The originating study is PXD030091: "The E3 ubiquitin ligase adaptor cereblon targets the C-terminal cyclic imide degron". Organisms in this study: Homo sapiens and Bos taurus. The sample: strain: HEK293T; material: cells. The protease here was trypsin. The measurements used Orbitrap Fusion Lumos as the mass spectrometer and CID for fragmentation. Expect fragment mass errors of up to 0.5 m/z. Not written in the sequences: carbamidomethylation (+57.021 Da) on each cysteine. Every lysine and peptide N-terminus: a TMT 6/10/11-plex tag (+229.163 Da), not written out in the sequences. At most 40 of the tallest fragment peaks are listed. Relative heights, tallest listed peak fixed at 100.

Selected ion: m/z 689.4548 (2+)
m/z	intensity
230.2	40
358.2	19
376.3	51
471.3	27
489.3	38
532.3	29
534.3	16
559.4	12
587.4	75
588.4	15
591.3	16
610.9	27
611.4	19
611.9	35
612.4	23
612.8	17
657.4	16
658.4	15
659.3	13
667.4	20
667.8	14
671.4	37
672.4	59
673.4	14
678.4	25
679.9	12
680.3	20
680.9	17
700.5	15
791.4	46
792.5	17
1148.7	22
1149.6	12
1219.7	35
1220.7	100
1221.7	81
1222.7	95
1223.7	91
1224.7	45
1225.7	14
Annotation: y1 376.3, y3 534.3, y4 591.3, y5 678.4, y6 791.4, b1 587.4, b2 700.5, y1-H2O 358.2, a1 559.4, a2 672.4, precursor-H2O²⁺ 680.3, b1+i 588.4, y6+i 792.5
Likeliest peptide: KISGTGK (high, 99%)
Modifications: only the fixed ones | Chemical formula: C53[13C]12H115N12[15N]3O16 | Monoisotopic mass: 1376.8960 Da | Mass error: -0.7 ppm | Explained intensity: 30% | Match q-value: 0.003 | Neutral mass: 1376.895 Da | Order not shown by the fragments: T5-G6